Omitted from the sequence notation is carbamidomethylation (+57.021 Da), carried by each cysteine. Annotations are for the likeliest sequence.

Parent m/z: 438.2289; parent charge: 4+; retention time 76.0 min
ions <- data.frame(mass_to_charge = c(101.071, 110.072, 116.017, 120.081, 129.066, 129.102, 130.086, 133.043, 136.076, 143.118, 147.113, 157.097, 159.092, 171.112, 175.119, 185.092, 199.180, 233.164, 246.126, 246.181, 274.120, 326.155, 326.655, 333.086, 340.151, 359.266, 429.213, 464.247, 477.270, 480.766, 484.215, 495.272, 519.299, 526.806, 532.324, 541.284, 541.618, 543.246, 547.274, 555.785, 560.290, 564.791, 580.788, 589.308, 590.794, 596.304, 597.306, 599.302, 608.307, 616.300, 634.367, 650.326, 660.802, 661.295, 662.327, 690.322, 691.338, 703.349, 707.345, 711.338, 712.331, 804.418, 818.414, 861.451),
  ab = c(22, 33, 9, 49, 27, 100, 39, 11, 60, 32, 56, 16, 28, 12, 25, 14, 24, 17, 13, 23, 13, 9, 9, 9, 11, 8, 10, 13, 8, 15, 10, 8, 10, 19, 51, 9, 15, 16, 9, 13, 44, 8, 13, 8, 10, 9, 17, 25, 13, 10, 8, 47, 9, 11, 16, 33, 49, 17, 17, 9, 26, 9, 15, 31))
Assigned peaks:
147.113: y1
246.181: y2
359.266: y3
519.299: y4
691.338: y6
804.418: y7
861.451: y8
495.272: y9^2
541.284: y14^3
560.290: y15^3
129.066: b2
616.300: b12^2
129.102: y1-H2O
130.086: y1-NH3
101.071: a2
333.086: GDC internal
120.081: imm. F
133.043: imm. C(cam)
541.618: y14^3 isotope
Likeliest peptide: AGAEREFKGLGDCLVK
Chance of being right: 99%
Chemical formula: C75H124N22O24S; Precursor error: -0.8 ppm; Share of listed intensity explained: 40%; Cleavages seen: 10 of 15; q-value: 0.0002; From protein: ADP/ATP translocase 2 (Slc25a5, P51881); Residues: 148-163; Order not shown by the fragments: A3-F7, G11-D12

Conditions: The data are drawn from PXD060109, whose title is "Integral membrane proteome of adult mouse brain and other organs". The sample derives from Mus musculus. Sample conditions: genotype: wild type; material: spleen; extract: integral membrane fraction (carbonate-extracted); time: adult. Protease used: trypsin.